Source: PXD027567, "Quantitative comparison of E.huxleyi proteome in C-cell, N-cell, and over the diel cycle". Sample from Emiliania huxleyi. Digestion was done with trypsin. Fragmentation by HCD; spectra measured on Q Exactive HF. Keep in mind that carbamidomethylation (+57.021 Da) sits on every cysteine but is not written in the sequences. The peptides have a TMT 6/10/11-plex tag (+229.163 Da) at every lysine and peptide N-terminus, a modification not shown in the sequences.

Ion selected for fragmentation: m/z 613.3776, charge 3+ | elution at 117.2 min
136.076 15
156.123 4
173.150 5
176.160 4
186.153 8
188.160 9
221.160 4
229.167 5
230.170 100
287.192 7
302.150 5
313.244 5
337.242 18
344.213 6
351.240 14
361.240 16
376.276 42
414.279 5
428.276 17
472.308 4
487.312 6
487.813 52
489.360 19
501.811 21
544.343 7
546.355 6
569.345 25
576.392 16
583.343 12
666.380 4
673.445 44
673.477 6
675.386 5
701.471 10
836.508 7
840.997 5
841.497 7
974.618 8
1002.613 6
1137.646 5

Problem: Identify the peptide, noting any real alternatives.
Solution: GGKPGFYPSLK (confidence 99%)

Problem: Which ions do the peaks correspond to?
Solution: intact tag (230.170) | y4 (673.445) | y1 (376.276) | b6^2+ (501.811) | y2 (489.360) | b5^2+ (428.276) | y3 (576.392) | imm. Y (136.076) | b3^2+ (351.240) | b7^2+ (583.343) | b3 (701.471) | a6 (974.618) | b1 (287.192) | y5 (836.508) | b2 (344.213) | b6 (1002.613) | a3 (673.477) | y8 (1137.646) | b9^2+ (675.386) | PGF internal (302.150) | b9-H2O^2+ (666.380)